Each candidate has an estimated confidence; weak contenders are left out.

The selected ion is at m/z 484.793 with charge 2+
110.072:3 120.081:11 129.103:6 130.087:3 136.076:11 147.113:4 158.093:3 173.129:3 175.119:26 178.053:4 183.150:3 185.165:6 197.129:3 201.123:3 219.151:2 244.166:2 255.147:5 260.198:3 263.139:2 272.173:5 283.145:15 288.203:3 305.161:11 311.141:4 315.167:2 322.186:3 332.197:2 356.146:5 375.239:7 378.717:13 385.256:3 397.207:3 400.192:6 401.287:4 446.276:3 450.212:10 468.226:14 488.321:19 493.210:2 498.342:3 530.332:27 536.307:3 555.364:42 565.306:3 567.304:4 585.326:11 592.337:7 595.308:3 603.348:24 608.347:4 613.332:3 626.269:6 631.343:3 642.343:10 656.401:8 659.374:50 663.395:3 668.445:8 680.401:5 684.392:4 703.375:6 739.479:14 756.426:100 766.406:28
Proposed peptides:
* VLPEELLR | 99%
Mods: none; Elemental formula: C44H77N11O13; Monoisotopic mass: 967.5702 Da; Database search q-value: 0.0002; Neutral mass: 967.571 Da; Order not fixed by the main ion series: V1-L2
Fragment ions: 756.43 y6 | 659.37 y5 | 530.33 y4 | 175.12 y1 | 378.72 y6++ | 642.34 y5-NH3 | 185.17 a2 | 356.15 int PEE | 401.29 y3 | 158.09 y1-NH3 | 288.20 y2

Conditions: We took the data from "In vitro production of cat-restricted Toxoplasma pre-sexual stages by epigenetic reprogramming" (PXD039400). The study's record names Homo sapiens and Toxoplasma gondii RH. The sample: strain: RH AP2XII-1 mAID / AP2XI-2 mAID; material: infected human foreskin fibroblast cells; genotype: AP2XII-1 and AP2XI-2 conditional double knockdown (auxin-inducible degron); treatment: indole-3-acetic acid (AP2 depletion); time: 48 h; medium: DMEM with 10% fetal bovine serum. Proteolytic enzyme: trypsin. Acquisition was done on Q Exactive HF.